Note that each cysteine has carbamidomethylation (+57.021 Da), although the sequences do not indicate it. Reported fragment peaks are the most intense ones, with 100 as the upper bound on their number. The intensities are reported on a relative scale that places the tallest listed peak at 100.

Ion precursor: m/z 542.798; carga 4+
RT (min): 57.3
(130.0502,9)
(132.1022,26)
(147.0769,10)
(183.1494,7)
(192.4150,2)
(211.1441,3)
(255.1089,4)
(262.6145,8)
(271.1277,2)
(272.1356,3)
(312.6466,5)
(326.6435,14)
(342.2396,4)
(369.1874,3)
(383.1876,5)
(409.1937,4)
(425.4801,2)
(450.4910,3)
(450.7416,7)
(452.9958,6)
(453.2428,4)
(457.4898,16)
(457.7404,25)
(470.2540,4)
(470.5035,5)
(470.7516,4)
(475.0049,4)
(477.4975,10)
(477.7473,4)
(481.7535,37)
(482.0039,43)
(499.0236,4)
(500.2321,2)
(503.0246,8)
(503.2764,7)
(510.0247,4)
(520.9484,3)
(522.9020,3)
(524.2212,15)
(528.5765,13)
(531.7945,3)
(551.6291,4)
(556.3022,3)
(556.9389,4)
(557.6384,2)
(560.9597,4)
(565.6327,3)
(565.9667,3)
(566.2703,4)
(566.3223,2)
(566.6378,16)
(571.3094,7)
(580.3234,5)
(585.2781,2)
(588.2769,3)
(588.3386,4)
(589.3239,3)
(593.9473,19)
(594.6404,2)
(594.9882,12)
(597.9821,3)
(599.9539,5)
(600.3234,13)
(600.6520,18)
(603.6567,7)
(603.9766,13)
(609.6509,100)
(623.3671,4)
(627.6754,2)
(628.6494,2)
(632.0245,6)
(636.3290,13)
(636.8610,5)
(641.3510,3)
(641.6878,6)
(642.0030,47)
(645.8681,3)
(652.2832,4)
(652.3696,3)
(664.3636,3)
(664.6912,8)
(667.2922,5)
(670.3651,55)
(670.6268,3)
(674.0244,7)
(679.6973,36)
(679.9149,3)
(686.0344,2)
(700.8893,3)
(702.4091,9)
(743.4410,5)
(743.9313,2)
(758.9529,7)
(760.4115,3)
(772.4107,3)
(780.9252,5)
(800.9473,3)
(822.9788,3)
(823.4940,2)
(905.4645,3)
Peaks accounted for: b14^3 = 609.65; b15^3 = 642.00; b16^3 = 679.70; y1 = 132.10; b13^3 = 566.64; b4 = 524.22; b5^2 = 326.64; y11^2 = 702.41; b4^2 = 262.61; y12^2 = 758.95; b12^2 = 780.93; y9-H2O^2 = 580.32; y10-H2O^2 = 636.86; b6^2 = 383.19; y3 = 342.24; b5 = 652.28; b3 = 409.19; b2-NH3 = 255.11; y10^2 = 645.87; y9^2 = 589.32; b12-NH3^2 = 772.41; b14-NH3^2 = 905.46; b12^3 = 520.95; y13^2 = 822.98; b2 = 272.14
Rank 1: DRHDQLLIRQERHEPLL
Match confidence: almost certain, 99%
PTMs: none; Monoisotopic mass: 2167.1610 Da; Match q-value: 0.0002; Protein match: Uncharacterized protein LOC113495989 isoform X1 (LOC113495989, A0A7E5VRB3); Protein's organism: Trichoplusia ni; Precursor neutral mass: 2167.163 Da; Order not shown by the fragments: D1-R2, R9-R12

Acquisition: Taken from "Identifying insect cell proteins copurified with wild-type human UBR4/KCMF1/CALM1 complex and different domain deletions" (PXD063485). Species: Trichoplusia ni. Sample details: strain: High Five cells; material: purified recombinant human UBR4/KCMF1/CALM1 complex with copurified insect proteins; extract: HisTrap affinity and size-exclusion purification. The proteins underwent Asp-N digestion. How were the spectra acquired? On Orbitrap Exploris 480, using HCD.